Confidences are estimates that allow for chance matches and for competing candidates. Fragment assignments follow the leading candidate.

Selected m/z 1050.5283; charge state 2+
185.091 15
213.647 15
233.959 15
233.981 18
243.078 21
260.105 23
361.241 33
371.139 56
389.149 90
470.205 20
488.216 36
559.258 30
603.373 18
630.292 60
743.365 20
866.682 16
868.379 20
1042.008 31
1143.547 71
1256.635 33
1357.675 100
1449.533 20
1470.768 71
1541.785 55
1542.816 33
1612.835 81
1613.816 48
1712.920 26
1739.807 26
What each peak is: y(3) 361.241, y(5) 603.373, y(9) 1143.547, y(10) 1256.635, y(11) 1357.675, y(12) 1470.768, y(13) 1541.785, y(14) 1612.835, b(3) 389.149, b(4) 488.216, b(5) 559.258, b(6) 630.292, b(7) 743.365, b(15) 1739.807, b(2)-18 243.078, b(3)-18 371.139, b(4)-18 470.205, prec-17^2 1042.008, internal MQ 260.105, y(14) isotope 1613.816
Sequences that fit:
1) EMQVAALTIC[Carbamidomethyl]HQDLETLK [very high, 99%]
Chemical formula: C89H150N24O30S2
Error: +1.4 ppm
Protein: tRNA (32-2'-O)-methyltransferase regulator THADA (THADA, Q6YHU6)
Position in protein: 8-25
Organism: Homo sapiens
Measured neutral mass: 2099.042 Da
Order taken from the database: E1-Q3, C10-D13, L14-E15, T16-K18

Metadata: The sample analysed here came from Homo sapiens. Spectra were acquired on Q Exactive.